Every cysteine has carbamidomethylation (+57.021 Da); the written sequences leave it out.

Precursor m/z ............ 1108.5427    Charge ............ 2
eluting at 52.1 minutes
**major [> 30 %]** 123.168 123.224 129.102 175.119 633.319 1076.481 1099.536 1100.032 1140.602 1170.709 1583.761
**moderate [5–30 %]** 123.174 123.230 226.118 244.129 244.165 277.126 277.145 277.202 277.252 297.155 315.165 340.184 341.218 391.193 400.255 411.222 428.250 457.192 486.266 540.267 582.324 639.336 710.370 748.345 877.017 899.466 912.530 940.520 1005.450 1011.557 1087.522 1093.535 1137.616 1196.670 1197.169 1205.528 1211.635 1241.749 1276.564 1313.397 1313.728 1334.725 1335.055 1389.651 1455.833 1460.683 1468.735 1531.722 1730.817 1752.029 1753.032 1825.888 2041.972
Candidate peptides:
- SLREAQAALAEAQEDLESER | 99%
Modified residues: none; Error: -0.4 ppm; Protein: Myosin-14 (MYH14, Q7Z406); Location: 1129-1148; Protein's organism: Homo sapiens; Neutral mass: 2215.071 Da; Order not shown by the fragments: S1-E4, A5-Q6, Q13-E14, L16-E17, S18-E19
Annotation: y1 = 175.119, y3 = 391.193, b4 = 486.266, y5 = 633.319, y6 = 748.345, a9 = 912.530, b9 = 940.520, y8 = 1005.450, b10 = 1011.557, y9 = 1076.481, precursor-H2O(2+) = 1099.536, precursor-NH3(2+) = 1100.032, b11 = 1140.602, y10 = 1205.528, b12 = 1211.635, y11 = 1276.564, y12 = 1389.651, y13 = 1460.683, b14 = 1468.735, y14 = 1531.722, b15 = 1583.761, y16 = 1730.817, b17 = 1825.888, b19 = 2041.972

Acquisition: Source organism: Homo sapiens. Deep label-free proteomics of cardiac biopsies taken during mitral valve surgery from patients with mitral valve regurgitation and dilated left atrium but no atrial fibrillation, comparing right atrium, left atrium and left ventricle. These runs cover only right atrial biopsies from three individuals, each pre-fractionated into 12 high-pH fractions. Sample conditions: material: right atrium biopsy; clinical group: mitral valve regurgitation; fraction: 9. Proteins were digested with trypsin. Acquisition details: instrument Q Exactive, fragmentation HCD.